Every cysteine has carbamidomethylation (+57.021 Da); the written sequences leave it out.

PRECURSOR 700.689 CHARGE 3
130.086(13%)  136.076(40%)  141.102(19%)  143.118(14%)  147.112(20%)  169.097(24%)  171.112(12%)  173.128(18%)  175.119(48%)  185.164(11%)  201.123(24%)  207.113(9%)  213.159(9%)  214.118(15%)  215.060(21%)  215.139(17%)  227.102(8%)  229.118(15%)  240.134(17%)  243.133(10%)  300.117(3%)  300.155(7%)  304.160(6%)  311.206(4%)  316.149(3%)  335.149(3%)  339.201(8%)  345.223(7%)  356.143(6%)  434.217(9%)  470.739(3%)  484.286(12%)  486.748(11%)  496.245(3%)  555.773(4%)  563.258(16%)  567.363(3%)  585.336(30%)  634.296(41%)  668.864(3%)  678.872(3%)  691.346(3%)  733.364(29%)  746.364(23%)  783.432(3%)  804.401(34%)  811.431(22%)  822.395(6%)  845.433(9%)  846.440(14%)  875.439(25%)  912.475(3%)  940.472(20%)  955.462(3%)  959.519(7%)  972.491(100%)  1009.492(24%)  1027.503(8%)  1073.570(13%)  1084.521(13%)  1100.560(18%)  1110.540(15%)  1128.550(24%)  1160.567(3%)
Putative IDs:
1. VRIDTPEESTPAAVAEVCR (0.99)
Mods: only the fixed ones
Elemental formula: C87H146N26O32S
Calculated monoisotopic mass: 2099.0317 Da
Explained intensity: 68%
Cleavages seen: 14 of 18
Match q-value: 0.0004
Stretches of unproven order: V1-D4, P6-E7
Fragment annotation:
141.102 internal PA-CO
143.118 internal AV-CO
169.097 internal PA
171.112 internal AV
175.119 y1
201.123 internal ID-CO
227.102 internal PE
229.118 internal ID
240.134 internal PAA
300.155 internal VAE
335.149 y2
339.201 internal PAAV
356.143 internal PEE
434.217 y3
470.739 b8 2+
484.286 b4
486.748 y9 2+
555.773 b10-H2O 2+
563.258 y4
585.336 b5
634.296 y5
733.364 y6
783.432 a7
804.401 y7
811.431 b7
875.439 y8
912.475 a8
940.472 b8
955.462 y9-NH3
972.491 y9
1009.492 b9-H2O
1027.503 b9
1100.560 a10
1110.540 b10-H2O
1128.550 b10
1160.567 y11

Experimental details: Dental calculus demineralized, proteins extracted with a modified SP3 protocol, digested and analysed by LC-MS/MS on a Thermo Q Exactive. Recorded for this sample: organism: Homo sapiens (ancient); material: dental calculus; extract: demineralized, SP3 protein extraction. Proteolysis: trypsin. The spectra were recorded on Q Exactive.